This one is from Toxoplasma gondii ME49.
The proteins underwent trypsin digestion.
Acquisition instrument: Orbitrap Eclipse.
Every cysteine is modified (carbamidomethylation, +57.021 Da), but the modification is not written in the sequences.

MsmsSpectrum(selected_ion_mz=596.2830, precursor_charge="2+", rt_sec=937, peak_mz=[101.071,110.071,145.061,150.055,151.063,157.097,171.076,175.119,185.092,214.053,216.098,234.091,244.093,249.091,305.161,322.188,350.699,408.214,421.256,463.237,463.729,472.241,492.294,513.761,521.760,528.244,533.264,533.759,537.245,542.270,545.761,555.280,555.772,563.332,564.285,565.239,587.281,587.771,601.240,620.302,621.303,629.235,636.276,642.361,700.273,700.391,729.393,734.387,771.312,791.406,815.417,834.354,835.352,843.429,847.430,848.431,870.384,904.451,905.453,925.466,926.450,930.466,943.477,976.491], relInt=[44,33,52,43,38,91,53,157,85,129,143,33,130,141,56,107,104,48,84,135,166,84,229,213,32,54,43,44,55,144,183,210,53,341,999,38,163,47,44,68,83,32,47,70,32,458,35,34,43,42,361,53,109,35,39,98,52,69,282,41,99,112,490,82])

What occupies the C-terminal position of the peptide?
R, arginine.

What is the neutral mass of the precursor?
The value is 1190.551 Da, the product of (m/z − 1.00728) and 2.

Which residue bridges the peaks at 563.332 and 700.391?
Taking the difference yields 137.059, in agreement with histidine (H), residue mass 137.059.

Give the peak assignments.
y1 +R 175.119
y2 +F 322.188
y3 +V 421.256
y4 +A 492.294
y5 +A 563.332
y6 +H 700.391
y6++ 350.699
y7 +D 815.417
y7++ 408.214
y8 +Q 943.477
y8++ 472.241
y9++ +M[+15.9949] 545.761
b2 +TM[+15.9949] 249.091
b5 +QDH 629.235
b6 +A 700.273
b7 +A 771.312
b8 +V 870.384
y2-NH3 305.161
y8-H2O 925.466
y8-NH3 926.450
y8-H2O++ 463.237
y8-NH3++ 463.729
y9-CH4SO++ 513.761
y9-NH3++ 537.245
b2-CH4SO 185.092
b5-CH4SO 565.239
b6-CH4SO 636.276
a5 601.240
p-CH4SO++ 564.285
p-H2O++ 587.281
p-NH3++ 587.771
internal-QD-CO 216.098
internal-QD 244.093
imm(Q) 101.071
imm(H) 110.071

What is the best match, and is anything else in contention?
TM[+15.9949]QDHAAVFR
Confidence in the match: very strong, 99%
Other possibilities: none in contention

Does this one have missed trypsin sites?
None present.

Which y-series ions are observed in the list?
y1, y2, y3, y4, y5, y6, y7, y8 and y9.